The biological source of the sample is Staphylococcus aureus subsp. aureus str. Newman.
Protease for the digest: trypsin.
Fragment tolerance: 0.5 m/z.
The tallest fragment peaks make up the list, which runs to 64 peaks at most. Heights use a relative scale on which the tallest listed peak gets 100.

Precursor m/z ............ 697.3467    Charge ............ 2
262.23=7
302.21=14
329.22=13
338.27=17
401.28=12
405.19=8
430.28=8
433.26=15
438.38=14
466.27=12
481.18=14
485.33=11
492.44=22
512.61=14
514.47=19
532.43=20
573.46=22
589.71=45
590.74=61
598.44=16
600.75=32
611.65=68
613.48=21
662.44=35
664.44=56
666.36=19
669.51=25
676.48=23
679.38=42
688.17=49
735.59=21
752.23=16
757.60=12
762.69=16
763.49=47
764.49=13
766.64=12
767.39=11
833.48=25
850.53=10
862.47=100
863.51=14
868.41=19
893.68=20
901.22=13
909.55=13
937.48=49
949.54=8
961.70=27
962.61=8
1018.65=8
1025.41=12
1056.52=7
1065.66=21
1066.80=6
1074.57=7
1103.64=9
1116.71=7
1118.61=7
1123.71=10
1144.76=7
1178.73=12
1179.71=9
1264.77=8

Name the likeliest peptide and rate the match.
  SQIQSDHLFYR: 0.99

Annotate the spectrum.
937.48 → y7
688.17 → prec-H2O²⁺
589.71 → y9²⁺
833.48 → y6-NH3
1065.66 → y8
735.59 → y5
338.27 → y2
598.44 → y4
909.55 → b8
329.22 → b3
1178.73 → y9
485.33 → y3
850.53 → y6
1179.71 → y9 13C
1056.52 → b9
1066.80 → y8 13C